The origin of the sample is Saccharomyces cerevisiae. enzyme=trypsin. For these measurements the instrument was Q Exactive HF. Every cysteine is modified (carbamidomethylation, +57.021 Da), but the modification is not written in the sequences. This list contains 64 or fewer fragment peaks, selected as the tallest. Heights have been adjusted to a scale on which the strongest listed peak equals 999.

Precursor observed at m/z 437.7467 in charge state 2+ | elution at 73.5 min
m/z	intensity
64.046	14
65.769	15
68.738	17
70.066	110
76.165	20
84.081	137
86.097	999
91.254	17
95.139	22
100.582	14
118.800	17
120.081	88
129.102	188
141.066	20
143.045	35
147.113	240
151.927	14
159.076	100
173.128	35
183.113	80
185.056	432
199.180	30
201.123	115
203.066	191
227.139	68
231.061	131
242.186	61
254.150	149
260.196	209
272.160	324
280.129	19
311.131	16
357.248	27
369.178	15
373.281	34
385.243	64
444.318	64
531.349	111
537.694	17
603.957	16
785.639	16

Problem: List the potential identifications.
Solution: DDLSALLK
ID confidence: 99%

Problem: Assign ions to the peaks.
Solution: 84.081 is immonium K-NH3, 86.097 is immonium L/I, 129.102 is y1-H2O, 141.066 is internal-SA-H2O, 147.113 is y1, 159.076 is internal-SA, 173.128 is internal-LS-CO, 183.113 is internal-LS-H2O, 201.123 is internal-LS, 203.066 is a2, 231.061 is b2, 242.186 is y2-H2O, 254.150 is internal-LSA-H2O, 260.196 is y2, 272.160 is internal-LSA, 373.281 is y3, 385.243 is internal-LSAL, 444.318 is y4, 531.349 is y5

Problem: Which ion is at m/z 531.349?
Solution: The peak at m/z 531.349 is the ion y5, which here means the last 5 residues (SALLK), charge 1+.

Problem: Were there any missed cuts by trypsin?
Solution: Count: 0.

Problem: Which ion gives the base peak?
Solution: m/z 86.097 is labelled immonium L/I, which refers to the immonium ion of leucine or isoleucine.